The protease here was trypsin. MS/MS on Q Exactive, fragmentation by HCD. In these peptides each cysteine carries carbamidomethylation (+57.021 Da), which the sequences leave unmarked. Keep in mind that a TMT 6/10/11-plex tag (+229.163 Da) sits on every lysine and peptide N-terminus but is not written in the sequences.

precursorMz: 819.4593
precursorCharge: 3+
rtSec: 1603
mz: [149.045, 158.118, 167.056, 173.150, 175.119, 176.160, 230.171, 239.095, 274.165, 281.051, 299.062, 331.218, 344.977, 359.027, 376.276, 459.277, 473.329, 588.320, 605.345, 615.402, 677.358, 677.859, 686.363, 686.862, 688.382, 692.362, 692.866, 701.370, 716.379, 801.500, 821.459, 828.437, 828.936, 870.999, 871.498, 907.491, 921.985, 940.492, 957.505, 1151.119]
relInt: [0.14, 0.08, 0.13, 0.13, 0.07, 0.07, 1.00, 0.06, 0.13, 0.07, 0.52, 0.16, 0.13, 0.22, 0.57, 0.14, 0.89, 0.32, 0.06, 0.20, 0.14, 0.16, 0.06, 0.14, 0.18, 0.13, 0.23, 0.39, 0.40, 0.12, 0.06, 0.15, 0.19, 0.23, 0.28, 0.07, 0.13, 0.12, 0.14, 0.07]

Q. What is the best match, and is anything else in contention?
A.
- TQEQPPGSKEDSVAAPK, 99%

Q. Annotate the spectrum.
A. cleaved tag at 230.17; b1 at 331.22; y1 at 376.28; b2 at 459.28; y2 at 473.33; b3 at 588.32; y4 at 615.40; a4 at 688.38; b4 at 716.38; y6 at 801.50; b11++ at 828.44; b11++ 13C at 828.94; y13++ at 871.00; y13++ 13C at 871.50

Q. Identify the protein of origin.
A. Rho GTPase-activating protein 23 (Arhgap23, Q69ZH9), residues 864 to 880.

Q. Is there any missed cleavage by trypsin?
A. 1; cleavage was missed after K9.